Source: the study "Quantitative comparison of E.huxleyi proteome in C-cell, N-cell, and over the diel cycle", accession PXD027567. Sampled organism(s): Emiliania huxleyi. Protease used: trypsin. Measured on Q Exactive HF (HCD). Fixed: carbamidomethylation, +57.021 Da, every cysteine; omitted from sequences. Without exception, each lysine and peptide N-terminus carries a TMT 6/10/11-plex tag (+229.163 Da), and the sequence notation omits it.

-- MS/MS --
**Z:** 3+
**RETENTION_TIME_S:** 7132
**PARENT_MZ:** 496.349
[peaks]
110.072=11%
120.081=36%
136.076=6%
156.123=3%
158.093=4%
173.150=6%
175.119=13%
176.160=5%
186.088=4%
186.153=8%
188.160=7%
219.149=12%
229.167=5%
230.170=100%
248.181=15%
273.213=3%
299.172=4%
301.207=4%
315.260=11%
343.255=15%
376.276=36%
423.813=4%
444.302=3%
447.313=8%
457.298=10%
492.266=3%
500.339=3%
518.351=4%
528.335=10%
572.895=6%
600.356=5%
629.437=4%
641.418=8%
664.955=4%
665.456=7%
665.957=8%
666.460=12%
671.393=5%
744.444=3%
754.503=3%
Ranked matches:
1) LNAIIKK: 99%
Monoisotopic mass: 1486.0215 Da | Matched intensity: 50% | Cleavages seen: 6 of 6 | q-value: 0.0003 | Protein: Serine/threonine-protein phosphatase (EMIHUDRAFT_351312, R1G017) | Residues: 9-15 | Protein's organism: Emiliania huxleyi | Residues the ladder does not order: none
Ions assigned:
ion	m/z
y1	376.276
y3^2+	423.813
y6^2+	572.895
b1	343.255
b2	457.298
b3	528.335
b4	641.418
b5	754.503
a1	315.260
a3	500.339
internal NAI	299.172
cleaved tag	230.170